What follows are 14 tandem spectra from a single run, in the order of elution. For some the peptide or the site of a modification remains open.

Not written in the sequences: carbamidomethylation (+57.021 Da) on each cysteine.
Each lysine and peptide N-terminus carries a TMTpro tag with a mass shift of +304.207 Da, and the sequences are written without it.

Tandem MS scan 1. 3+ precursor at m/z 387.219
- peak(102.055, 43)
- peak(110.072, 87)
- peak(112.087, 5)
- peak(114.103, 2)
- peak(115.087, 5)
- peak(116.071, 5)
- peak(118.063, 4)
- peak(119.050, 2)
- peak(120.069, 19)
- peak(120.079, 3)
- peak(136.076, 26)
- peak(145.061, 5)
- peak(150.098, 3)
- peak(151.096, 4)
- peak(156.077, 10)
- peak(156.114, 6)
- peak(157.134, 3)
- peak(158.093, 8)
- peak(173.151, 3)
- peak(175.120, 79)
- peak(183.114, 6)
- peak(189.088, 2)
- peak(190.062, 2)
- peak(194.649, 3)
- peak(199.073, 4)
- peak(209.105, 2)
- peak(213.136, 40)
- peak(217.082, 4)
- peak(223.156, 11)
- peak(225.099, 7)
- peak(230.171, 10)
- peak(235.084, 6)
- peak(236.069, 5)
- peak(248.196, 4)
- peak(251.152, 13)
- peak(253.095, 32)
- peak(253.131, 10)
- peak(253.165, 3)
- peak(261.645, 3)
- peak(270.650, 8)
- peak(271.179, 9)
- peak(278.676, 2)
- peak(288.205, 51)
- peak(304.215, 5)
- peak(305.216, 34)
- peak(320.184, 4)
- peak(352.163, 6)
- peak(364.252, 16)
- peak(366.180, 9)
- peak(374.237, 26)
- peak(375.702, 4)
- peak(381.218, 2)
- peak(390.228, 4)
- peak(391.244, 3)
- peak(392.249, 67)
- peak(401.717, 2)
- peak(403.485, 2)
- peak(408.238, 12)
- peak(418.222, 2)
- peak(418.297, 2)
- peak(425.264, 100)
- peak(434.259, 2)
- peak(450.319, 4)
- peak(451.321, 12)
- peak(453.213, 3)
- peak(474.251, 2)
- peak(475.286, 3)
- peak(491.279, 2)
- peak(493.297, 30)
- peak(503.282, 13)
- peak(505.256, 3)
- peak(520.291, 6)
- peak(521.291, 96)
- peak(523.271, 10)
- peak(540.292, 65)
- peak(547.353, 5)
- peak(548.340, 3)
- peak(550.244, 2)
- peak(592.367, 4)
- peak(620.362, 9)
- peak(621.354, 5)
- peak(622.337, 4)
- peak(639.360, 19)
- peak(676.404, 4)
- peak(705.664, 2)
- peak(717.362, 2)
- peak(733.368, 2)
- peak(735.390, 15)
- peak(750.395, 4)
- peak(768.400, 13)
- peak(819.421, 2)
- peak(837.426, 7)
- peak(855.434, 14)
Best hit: SEVDHLR (confidence 0.99)
Calculated monoisotopic mass: 1158.6318 Da
Order not shown by the fragments: none
Marked peaks: {"425.264": "y3", "521.291": "b2", "110.072": "imm. H", "175.120": "y1", "392.249": "b1", "540.292": "y4", "288.205": "y2", "102.055": "imm. E", "213.136": "y3^2", "305.216": "tag ion", "253.095": "DH internal", "493.297": "a2", "639.360": "y5", "364.252": "a1", "735.390": "b4", "503.282": "b2-H2O", "768.400": "y6", "251.152": "HL internal", "408.238": "y3-NH3", "223.156": "HL-CO internal", "620.362": "b3", "271.179": "y2-NH3", "366.180": "DHL internal", "270.650": "y4^2", "158.093": "y1-NH3", "225.099": "DH-CO internal", "352.163": "VDH internal", "621.354": "y5-H2O", "112.087": "imm. R-NH3", "750.395": "y6-H2O", "592.367": "a3", "320.184": "y5^2", "375.702": "y6-H2O^2", "622.337": "y5-NH3", "261.645": "y4-H2O^2", "381.218": "precursor-H2O^3"}

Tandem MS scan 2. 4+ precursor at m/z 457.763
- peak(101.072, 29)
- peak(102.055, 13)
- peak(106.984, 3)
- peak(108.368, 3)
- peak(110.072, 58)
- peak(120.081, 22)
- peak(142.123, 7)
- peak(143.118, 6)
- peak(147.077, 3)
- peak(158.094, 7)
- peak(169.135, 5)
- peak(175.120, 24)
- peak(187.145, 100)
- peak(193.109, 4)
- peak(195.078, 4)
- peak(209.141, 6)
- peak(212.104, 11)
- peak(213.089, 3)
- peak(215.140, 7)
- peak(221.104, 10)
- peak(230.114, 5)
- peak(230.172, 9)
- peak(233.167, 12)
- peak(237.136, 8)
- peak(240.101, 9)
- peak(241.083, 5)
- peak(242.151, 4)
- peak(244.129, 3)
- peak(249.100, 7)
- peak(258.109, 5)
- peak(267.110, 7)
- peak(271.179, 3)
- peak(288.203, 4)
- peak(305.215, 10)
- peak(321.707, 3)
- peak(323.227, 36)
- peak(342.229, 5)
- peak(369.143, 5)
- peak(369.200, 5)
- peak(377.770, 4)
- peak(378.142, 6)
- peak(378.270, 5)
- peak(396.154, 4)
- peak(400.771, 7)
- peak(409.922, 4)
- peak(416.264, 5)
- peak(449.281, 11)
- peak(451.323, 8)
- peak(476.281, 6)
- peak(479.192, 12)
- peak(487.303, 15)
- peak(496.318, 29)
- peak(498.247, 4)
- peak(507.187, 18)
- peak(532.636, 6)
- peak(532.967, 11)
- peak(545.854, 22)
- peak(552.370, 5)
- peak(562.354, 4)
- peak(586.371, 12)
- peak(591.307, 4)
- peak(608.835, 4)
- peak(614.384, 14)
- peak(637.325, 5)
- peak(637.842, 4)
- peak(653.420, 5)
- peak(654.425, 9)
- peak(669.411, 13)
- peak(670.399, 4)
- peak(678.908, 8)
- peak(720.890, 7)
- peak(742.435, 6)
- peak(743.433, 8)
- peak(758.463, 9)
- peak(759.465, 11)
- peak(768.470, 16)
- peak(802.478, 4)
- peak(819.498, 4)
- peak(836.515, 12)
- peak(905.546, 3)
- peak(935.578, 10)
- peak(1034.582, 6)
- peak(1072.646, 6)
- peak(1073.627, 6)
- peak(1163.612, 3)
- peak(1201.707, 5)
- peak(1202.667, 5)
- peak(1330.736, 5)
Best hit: TLQEEHVTVAQLR (confidence 0.99)
Calculated monoisotopic mass: 1827.0175 Da
Order not shown by the fragments: T1-T8
Marked peaks: {"110.072": "imm. H", "101.072": "imm. Q", "175.120": "y1", "768.470": "y7-H2O", "487.303": "y4", "102.055": "imm. E", "669.411": "y6-H2O", "586.371": "y5", "305.215": "tag ion", "158.094": "y1-NH3", "1034.582": "y9-H2O", "378.142": "EEH-H2O internal", "378.270": "a1", "416.264": "y3", "288.203": "y2", "396.154": "EEH internal", "670.399": "y6-NH3", "1163.612": "y10-H2O", "905.546": "y8-H2O", "271.179": "y2-NH3"}

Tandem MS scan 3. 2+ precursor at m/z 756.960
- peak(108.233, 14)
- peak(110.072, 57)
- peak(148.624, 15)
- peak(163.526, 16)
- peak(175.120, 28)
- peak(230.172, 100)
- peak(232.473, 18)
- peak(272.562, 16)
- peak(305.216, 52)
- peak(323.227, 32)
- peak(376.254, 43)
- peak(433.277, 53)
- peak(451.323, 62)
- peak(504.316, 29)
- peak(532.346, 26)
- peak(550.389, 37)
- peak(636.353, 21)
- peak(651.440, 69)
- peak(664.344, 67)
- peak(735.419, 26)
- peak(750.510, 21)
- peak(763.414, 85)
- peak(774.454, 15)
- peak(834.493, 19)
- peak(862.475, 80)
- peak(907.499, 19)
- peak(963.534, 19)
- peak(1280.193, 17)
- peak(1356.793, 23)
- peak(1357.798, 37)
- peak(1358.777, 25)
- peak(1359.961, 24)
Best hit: AGACVVTVK (confidence 0.99)
Calculated monoisotopic mass: 1511.8991 Da
Order not shown by the fragments: none
Marked peaks: {"763.414": "b5", "862.475": "b6", "651.440": "y3", "664.344": "b4", "451.323": "y1", "433.277": "b2", "305.216": "tag ion", "376.254": "b1", "550.389": "y2", "504.316": "b3", "735.419": "a5", "636.353": "a4", "750.510": "y4", "834.493": "a6", "963.534": "b7"}

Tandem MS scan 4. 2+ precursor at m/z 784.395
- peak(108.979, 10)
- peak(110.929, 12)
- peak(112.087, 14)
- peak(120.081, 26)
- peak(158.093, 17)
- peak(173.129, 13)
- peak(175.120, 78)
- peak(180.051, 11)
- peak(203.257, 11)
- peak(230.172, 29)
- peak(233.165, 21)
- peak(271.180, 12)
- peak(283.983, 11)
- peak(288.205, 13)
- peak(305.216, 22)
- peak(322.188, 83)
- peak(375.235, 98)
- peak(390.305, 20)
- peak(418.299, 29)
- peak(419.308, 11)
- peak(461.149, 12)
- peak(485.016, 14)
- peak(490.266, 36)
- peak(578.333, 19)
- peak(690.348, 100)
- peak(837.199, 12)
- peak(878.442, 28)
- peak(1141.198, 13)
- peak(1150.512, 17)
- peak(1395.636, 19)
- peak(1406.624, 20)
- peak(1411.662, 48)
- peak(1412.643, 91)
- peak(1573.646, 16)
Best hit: LCANDAEDSLR (confidence 0.99)
Calculated monoisotopic mass: 1566.7633 Da
Order not shown by the fragments: A3-D5, A6-E7
Marked peaks: {"690.348": "y6", "375.235": "y3", "175.120": "y1", "490.266": "y4", "418.299": "b1", "878.442": "b5", "305.216": "tag ion", "390.305": "a1", "578.333": "b2", "158.093": "y1-NH3", "112.087": "imm. R-NH3", "288.205": "y2", "271.180": "y2-NH3", "461.149": "CAND internal"}

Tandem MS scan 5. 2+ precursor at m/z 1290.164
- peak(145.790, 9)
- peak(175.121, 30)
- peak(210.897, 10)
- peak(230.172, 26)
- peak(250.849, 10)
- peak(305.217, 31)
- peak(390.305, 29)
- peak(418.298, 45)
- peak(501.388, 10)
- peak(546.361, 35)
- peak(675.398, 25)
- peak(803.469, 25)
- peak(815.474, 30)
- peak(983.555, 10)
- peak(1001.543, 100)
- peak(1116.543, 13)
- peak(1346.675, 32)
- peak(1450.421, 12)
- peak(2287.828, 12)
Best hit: LQEQTTLDTEDGEGLQQTLR (confidence 0.90)
Calculated monoisotopic mass: 2578.3047 Da
Order not shown by the fragments: T5-D8, T9-E10, G12-E13, G14-L19
Marked peaks: {"1001.543": "y9", "418.298": "b1", "546.361": "b2", "1346.675": "y12", "305.217": "tag ion", "815.474": "y7", "175.121": "y1", "390.305": "a1", "675.398": "b3", "803.469": "b4", "1116.543": "y10"}

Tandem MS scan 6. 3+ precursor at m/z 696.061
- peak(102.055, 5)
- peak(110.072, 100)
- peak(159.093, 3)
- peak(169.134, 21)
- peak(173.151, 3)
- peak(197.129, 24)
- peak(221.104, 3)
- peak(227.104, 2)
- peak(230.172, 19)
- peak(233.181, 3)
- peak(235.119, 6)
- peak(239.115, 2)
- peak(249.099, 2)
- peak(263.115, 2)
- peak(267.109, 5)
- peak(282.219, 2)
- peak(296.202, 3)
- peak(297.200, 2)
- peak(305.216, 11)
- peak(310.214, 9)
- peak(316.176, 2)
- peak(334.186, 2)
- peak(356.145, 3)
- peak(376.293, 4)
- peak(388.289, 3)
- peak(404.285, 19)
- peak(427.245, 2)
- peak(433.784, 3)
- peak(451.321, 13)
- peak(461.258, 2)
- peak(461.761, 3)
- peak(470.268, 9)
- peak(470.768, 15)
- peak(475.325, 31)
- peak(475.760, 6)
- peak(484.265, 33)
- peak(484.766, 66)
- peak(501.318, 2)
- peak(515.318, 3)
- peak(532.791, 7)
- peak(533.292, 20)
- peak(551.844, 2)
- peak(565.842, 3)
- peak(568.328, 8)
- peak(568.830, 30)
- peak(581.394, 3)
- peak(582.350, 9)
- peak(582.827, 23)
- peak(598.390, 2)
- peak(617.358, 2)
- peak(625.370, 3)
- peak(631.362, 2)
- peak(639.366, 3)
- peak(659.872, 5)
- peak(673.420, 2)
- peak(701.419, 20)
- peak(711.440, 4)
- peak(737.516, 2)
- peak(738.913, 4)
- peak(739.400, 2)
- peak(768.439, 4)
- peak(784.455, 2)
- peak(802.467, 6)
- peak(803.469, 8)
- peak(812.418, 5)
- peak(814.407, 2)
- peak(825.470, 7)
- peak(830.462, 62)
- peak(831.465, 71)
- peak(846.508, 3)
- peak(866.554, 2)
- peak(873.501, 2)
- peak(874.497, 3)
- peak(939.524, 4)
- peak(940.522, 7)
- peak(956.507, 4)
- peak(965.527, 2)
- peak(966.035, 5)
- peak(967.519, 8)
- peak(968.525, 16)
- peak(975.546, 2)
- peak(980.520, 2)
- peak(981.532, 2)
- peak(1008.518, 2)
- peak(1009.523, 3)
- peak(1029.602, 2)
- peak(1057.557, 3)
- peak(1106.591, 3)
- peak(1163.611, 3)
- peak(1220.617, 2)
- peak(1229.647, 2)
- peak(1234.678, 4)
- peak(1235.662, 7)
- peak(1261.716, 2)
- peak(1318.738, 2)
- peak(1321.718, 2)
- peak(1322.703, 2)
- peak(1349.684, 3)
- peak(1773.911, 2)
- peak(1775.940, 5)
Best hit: KEYTMGWMK (confidence 0.90)
Calculated monoisotopic mass: 2085.1573 Da
Order not shown by the fragments: W7-M8
Marked peaks: {"451.321": "y1", "305.216": "tag ion", "825.470": "y4", "659.872": "b6^2", "102.055": "imm. E", "956.507": "y5", "768.439": "y3", "565.842": "b4^2", "433.784": "b2^2", "515.318": "b3^2", "159.093": "imm. W", "1057.557": "y6", "737.516": "b1", "1318.738": "b6", "631.362": "b5^2", "1261.716": "b5", "866.554": "b2", "1220.617": "y7"}

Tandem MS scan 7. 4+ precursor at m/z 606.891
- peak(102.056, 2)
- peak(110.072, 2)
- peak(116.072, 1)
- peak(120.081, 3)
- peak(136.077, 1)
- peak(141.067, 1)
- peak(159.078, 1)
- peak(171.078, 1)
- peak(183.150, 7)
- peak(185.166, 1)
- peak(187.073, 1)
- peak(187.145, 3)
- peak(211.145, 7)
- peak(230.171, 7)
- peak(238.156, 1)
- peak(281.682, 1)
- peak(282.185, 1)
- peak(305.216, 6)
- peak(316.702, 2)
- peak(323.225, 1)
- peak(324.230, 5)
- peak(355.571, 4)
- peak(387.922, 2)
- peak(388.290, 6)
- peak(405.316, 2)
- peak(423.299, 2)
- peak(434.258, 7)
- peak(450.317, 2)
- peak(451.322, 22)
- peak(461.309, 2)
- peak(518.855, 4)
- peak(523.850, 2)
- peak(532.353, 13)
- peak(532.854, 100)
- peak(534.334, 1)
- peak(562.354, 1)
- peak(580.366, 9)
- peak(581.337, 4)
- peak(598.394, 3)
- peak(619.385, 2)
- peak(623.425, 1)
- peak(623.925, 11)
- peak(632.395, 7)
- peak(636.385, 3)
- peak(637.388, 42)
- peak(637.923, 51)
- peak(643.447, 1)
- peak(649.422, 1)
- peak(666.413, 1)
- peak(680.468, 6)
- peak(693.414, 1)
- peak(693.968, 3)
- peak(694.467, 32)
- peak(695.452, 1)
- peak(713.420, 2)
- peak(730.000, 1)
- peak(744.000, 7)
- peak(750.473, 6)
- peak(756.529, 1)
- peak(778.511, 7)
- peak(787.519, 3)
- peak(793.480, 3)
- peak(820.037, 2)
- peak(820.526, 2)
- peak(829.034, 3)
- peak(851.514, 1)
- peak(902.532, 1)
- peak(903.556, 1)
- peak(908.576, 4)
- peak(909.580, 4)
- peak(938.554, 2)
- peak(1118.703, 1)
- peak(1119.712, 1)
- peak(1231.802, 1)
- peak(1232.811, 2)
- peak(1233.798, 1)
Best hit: EVVKPLLVSTLGEK (confidence 0.99)
Calculated monoisotopic mass: 2423.5185 Da
Order not shown by the fragments: P5-L6
Marked peaks: {"532.854": "b4^2", "637.923": "b6^2", "637.388": "y3", "694.467": "b7^2", "451.322": "y1", "580.366": "y2", "183.150": "PL-CO internal", "632.395": "b3", "744.000": "b8^2", "434.258": "b1", "211.145": "PL internal", "778.511": "b9-H2O^2", "305.216": "tag ion", "750.473": "y4", "324.230": "PLL internal", "829.034": "b10-H2O^2", "787.519": "b9^2", "598.394": "y11^3", "938.554": "y6", "523.850": "b4-H2O^2", "102.056": "imm. E", "423.299": "PLLV internal", "643.447": "KPL internal", "187.073": "GE internal", "851.514": "y5", "562.354": "y2-H2O", "159.078": "GE-CO internal", "756.529": "KPLL internal", "281.682": "y2-H2O^2"}

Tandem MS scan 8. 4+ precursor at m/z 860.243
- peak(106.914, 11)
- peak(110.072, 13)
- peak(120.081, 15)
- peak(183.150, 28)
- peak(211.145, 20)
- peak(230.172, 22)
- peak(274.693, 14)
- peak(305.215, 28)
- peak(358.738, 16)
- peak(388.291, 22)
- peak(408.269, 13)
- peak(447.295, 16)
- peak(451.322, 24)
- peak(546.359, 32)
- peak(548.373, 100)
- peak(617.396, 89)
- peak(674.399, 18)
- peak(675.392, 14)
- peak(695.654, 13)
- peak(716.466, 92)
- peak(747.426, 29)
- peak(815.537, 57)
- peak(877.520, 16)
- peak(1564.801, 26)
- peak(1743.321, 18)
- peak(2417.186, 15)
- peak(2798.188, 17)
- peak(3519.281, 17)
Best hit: AAVAVVPLLSEDKPVTMSETENPK (confidence 0.90)
Calculated monoisotopic mass: 3436.9309 Da
Order not shown by the fragments: A1-A2, P7-N22
Marked peaks: {"548.373": "y2", "716.466": "b5", "617.396": "b4", "815.537": "b6", "546.359": "b3", "183.150": "PL-CO internal", "305.215": "tag ion", "451.322": "y1", "211.145": "PL internal", "447.295": "b2", "274.693": "y2^2"}

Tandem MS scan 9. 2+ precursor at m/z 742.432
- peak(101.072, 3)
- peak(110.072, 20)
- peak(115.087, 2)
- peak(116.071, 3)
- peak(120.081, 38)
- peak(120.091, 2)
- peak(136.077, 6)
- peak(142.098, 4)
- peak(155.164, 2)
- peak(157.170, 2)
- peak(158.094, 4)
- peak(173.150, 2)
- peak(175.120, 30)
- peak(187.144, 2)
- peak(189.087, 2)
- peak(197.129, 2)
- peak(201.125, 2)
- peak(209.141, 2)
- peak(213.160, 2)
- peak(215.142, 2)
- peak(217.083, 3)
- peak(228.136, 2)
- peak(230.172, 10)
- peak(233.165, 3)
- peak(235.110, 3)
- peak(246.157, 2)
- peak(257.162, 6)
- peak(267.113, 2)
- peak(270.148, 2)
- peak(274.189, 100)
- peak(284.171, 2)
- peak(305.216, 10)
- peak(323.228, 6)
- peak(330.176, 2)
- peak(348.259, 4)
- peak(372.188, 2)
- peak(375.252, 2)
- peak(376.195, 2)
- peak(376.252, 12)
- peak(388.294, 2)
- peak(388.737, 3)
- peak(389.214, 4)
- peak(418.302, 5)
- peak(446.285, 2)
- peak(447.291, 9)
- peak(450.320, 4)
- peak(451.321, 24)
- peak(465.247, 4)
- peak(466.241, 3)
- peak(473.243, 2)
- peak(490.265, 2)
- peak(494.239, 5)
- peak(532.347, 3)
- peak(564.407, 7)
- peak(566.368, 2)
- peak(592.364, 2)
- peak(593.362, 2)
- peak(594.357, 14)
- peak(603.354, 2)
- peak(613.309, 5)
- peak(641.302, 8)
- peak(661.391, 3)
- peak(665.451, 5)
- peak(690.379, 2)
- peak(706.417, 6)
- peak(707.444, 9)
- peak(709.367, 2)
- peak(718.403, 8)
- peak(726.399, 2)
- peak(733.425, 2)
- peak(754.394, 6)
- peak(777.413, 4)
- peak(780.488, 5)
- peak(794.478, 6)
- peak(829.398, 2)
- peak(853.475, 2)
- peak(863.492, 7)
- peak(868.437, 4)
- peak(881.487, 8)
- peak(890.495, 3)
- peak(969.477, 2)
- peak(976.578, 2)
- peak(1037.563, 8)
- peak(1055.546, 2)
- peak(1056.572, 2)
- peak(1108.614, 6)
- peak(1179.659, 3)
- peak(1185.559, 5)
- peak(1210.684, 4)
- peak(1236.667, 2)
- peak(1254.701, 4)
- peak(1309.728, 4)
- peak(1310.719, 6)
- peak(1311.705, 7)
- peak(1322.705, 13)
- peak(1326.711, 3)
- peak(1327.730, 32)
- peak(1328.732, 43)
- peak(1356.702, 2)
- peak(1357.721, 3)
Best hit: AAFLSSLTDVR (confidence 0.99)
Calculated monoisotopic mass: 1482.8367 Da
Order not shown by the fragments: none
Marked peaks: {"274.189": "y2", "120.081": "imm. F", "175.120": "y1", "594.357": "b3", "376.252": "b1", "305.216": "tag ion", "707.444": "b4", "447.291": "b2", "1037.563": "y9", "863.492": "b6-H2O", "257.162": "y2-NH3", "1108.614": "y10", "794.478": "b5", "1309.728": "b10", "777.413": "y7", "158.094": "y1-NH3", "1210.684": "b9", "389.214": "y3", "348.259": "a1", "890.495": "y8", "217.083": "TD internal", "201.125": "LS internal", "690.379": "y6", "490.265": "y4", "566.368": "a3", "187.144": "LT-CO internal", "976.578": "b7-H2O", "215.142": "LT internal", "189.087": "TD-CO internal", "372.188": "y3-NH3", "197.129": "LT-H2O internal", "603.354": "y5", "733.425": "precursor-H2O^2", "473.243": "y4-NH3"}

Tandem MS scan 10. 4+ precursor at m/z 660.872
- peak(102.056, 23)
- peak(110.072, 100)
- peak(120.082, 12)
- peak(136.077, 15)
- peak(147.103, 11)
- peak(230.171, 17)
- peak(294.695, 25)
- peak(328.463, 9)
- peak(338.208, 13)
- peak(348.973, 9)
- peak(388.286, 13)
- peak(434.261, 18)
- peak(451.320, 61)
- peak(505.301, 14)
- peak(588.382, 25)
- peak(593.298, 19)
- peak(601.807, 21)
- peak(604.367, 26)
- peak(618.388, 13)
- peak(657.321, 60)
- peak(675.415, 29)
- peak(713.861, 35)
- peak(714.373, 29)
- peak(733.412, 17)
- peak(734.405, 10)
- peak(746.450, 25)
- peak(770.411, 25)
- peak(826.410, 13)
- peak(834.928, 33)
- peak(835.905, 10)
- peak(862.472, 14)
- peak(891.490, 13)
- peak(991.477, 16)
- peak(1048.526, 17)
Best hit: EAVEEEGHQLLELIASHK (confidence 0.99)
Calculated monoisotopic mass: 2639.4416 Da
Order not shown by the fragments: none
Marked peaks: {"110.072": "imm. H", "451.320": "y1", "657.321": "b9^2", "713.861": "b10^2", "834.928": "b12^2", "675.415": "y3", "604.367": "b3", "746.450": "y4", "588.382": "y2", "294.695": "y2^2", "770.411": "b11^2", "102.056": "imm. E", "593.298": "b8^2", "434.261": "b1", "1048.526": "b7", "733.412": "b4", "991.477": "b6", "505.301": "b2", "338.208": "y3^2", "826.410": "b12-NH3^2"}

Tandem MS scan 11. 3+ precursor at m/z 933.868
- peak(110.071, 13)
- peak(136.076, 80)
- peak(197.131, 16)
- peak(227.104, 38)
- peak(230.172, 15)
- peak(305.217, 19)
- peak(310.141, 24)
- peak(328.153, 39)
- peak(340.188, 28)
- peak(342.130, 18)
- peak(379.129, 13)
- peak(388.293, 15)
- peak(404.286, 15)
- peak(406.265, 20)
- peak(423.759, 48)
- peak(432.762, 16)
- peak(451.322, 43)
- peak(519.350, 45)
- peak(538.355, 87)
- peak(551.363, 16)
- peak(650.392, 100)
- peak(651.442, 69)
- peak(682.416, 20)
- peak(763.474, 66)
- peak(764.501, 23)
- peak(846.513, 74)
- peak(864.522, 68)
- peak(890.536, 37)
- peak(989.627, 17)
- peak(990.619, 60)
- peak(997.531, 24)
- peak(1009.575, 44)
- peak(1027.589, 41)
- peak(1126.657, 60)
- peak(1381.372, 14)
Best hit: TLMITYVPTEIQDPEIISK (confidence 0.99)
Calculated monoisotopic mass: 2798.5637 Da
Order not shown by the fragments: P8-D13, P14-I16
Marked peaks: {"650.392": "b3", "538.355": "y2", "136.076": "imm. Y", "846.513": "b5-H2O", "651.442": "y3", "864.522": "b5", "763.474": "b4", "990.619": "y6", "1126.657": "b7", "519.350": "b2", "1009.575": "b6-H2O", "451.322": "y1", "1027.589": "b6", "328.153": "PTE internal", "227.104": "PE internal", "340.188": "PEI internal", "310.141": "PTE-H2O internal", "406.265": "b1", "305.217": "tag ion", "342.130": "DPE internal", "197.131": "VP internal"}

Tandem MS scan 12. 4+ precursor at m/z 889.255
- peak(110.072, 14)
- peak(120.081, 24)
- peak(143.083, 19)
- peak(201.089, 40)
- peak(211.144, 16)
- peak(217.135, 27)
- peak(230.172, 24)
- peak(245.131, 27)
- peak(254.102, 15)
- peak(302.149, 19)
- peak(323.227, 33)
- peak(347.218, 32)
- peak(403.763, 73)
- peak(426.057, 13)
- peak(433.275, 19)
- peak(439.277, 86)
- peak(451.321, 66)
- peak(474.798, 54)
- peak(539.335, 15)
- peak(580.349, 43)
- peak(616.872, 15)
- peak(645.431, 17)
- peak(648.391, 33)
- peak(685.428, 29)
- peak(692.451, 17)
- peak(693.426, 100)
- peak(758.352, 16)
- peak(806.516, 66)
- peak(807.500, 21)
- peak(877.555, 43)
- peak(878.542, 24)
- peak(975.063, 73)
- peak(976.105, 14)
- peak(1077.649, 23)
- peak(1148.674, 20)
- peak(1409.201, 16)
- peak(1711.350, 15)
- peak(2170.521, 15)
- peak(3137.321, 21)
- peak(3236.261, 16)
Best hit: IGHGGSALVFLLPMEEAYINFLAINQK (confidence 0.60)
Marked peaks: {"693.426": "y3", "439.277": "y5^2", "403.763": "y4^2", "806.516": "y4", "451.321": "y1", "877.555": "y5", "201.089": "EA internal", "347.218": "y3^2", "120.081": "imm. F", "110.072": "imm. H"}

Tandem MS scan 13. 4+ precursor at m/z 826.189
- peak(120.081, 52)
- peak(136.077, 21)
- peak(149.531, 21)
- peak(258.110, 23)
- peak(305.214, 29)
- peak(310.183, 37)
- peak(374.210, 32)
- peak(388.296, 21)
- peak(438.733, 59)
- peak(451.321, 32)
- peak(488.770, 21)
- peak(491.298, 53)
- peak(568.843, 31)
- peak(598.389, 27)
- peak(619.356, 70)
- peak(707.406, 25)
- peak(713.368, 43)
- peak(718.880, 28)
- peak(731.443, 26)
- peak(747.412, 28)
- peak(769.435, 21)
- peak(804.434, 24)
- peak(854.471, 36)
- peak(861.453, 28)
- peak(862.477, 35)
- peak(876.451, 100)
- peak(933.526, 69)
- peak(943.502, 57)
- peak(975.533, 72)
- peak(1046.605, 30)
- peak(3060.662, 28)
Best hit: WQQEVVETIYDAVNADTDKIEAR (confidence 0.90)
Calculated monoisotopic mass: 3300.7123 Da
Order not shown by the fragments: V6-Y10, D11-V13, N14-D16, T17-R23
Marked peaks: {"876.451": "b4", "975.533": "b5", "619.356": "b2", "491.298": "b1", "568.843": "y7^2", "305.214": "tag ion", "747.412": "b3", "718.880": "y10^2", "861.453": "y13^2", "136.077": "imm. Y"}

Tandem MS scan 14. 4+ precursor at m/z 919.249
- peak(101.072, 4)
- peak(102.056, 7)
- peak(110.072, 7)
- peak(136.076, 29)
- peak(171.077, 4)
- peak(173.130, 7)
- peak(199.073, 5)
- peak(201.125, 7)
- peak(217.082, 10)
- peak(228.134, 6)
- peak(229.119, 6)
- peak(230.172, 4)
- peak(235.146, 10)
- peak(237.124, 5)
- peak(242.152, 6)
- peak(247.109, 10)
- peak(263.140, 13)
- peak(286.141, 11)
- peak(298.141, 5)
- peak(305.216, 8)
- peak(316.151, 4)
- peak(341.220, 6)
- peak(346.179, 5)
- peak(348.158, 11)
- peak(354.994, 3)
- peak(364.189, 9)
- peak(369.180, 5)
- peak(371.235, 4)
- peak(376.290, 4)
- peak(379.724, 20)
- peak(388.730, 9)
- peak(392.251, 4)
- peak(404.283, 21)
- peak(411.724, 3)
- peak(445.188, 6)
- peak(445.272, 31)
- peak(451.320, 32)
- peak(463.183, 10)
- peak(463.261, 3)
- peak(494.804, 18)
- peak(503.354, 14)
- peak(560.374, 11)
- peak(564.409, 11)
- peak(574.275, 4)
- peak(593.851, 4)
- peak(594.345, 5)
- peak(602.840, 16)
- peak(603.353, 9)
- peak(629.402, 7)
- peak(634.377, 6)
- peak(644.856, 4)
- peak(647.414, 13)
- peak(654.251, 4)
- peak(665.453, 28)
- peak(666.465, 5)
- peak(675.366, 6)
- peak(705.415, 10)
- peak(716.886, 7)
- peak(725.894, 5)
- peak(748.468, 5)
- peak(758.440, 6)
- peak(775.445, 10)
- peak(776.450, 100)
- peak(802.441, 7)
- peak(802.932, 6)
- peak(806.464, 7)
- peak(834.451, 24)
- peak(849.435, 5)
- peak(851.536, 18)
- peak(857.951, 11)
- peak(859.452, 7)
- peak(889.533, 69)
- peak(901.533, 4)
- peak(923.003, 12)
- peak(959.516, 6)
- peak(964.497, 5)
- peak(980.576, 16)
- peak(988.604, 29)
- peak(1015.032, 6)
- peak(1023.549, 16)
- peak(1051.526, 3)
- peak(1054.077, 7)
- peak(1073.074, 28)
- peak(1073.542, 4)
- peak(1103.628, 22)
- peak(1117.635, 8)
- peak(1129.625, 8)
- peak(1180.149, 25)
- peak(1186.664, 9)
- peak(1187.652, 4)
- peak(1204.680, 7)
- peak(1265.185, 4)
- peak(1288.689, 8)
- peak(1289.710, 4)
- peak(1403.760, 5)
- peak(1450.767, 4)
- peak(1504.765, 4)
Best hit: VVGSELVDTYTVYVIQVTDGNHEWTIK (confidence 0.99)
Calculated monoisotopic mass: 3672.9536 Da
Order not shown by the fragments: Y10-V12, Y13-V14, I15-V17, T18-D19, G20-N21
Marked peaks: {"776.450": "b5", "889.533": "b6", "451.320": "y1", "136.076": "imm. Y", "988.604": "b7", "665.453": "y3", "1103.628": "b8", "404.283": "b1", "851.536": "y4", "980.576": "y5", "503.354": "b2", "263.140": "VY internal", "647.414": "b4", "923.003": "y13^2", "564.409": "y2", "857.951": "y12-NH3^2", "560.374": "b3", "235.146": "VY-CO internal", "217.082": "SE internal", "1186.664": "b9-H2O", "364.189": "YTV internal", "305.216": "tag ion", "1117.635": "y6", "1288.689": "y8", "1054.077": "y15^2", "102.056": "imm. E", "1204.680": "b9", "110.072": "imm. H", "173.130": "TV-CO internal", "629.402": "b4-H2O", "201.125": "TV internal", "341.220": "VIQ internal", "242.152": "IQ internal", "758.440": "b5-H2O", "228.134": "QV internal", "298.141": "VDT-H2O internal", "199.073": "SE-H2O internal", "346.179": "YTV-H2O internal", "1504.765": "y10", "316.151": "VDT internal", "101.072": "imm. Q", "1450.767": "b11-H2O", "376.290": "a1", "644.856": "y8^2"}

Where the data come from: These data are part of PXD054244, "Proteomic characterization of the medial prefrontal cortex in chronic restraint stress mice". The origin of the sample is Mus musculus. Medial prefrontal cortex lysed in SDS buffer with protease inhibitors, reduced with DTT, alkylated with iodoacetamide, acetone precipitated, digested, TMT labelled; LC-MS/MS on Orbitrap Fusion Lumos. The sample: material: medial prefrontal cortex. Peptides were produced with trypsin as the protease. Instrument for these spectra: Orbitrap Fusion Lumos.